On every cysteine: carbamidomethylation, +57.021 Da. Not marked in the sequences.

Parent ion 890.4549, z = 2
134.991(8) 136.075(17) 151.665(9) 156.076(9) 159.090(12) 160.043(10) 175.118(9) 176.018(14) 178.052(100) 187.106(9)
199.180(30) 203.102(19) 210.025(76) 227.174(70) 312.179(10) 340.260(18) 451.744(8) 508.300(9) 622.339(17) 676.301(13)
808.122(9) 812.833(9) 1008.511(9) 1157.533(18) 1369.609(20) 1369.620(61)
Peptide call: LLLAPDGTDFDNPVHR
Probability: 0.99
Chemical formula: C79H122N22O25 | Monoisotopic mass: 1778.8951 Da | Mass error: +0.1 ppm | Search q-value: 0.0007 | Protein's organism: Mus musculus | Observed mass: 1778.895 Da | Order not shown by the fragments: P5-D6, G7-D11, P13-V14
Annotated peaks:
175.12  y(1)
199.18  a(2)
227.17  b(2)
312.18  y(2)
340.26  b(3)
508.30  y(4)
622.34  y(5)
676.30  y(12)-H2O(2+)
1157.53  y(10)
1369.61  y(12)

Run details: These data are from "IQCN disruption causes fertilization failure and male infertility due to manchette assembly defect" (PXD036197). The specimen is from Mus musculus. Sample details: strain: C57BL/6J; material: testis; time: 8 weeks of age; extract: calmodulin immunoprecipitation eluate. Proteolysis: trypsin. Mass spectrometer used: Q Exactive HF. Fragment m/z values are singly charged equivalents where a charge could be assigned, and as recorded otherwise.